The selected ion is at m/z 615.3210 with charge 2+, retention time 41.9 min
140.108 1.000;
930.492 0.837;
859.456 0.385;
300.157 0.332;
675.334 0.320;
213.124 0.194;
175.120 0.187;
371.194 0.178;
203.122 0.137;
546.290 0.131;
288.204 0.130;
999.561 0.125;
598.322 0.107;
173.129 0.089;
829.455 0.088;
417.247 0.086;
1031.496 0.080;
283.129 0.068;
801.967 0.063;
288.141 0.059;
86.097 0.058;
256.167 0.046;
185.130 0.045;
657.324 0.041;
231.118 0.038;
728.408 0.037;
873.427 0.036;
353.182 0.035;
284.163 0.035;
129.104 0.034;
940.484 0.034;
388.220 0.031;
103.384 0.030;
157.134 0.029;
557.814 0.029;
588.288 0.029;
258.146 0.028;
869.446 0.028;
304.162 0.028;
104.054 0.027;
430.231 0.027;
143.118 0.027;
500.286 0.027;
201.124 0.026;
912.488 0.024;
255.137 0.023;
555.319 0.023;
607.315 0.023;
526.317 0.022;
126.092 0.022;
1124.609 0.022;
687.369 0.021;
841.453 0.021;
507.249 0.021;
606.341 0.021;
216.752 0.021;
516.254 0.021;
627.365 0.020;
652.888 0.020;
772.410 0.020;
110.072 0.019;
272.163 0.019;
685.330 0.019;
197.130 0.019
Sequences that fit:
* DK(+56.03)AK(+56.03)EEELR | fairly high, 90%
PTMs: propionylation on K2 and propionylation on K4 | Monoisotopic mass: 1228.6299 Da | Precursor error: -2.0 ppm | Explained intensity: 51% | Bond coverage: 8 of 8
Peak assignments:
86.097  immonium L/I
175.120  y1
256.167  int K(+56.03)A
272.163  a2
283.129  b2-NH3
288.204  y2
300.157  b2
353.182  b3-H2O
371.194  b3
417.247  y3
430.231  y6^2+
546.290  y4
555.319  b4
557.814  y8^2+
657.324  y5-H2O
675.334  y5
841.453  y6-H2O
859.456  y6
912.488  y7-H2O
930.492  y7

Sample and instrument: Source organism: Homo sapiens. Sample details: strain: U2OS; material: cells (histone gel bands from total extract). Proteolysis was carried out with trypsin. Spectra from Q Exactive HF, fragmentation method HCD.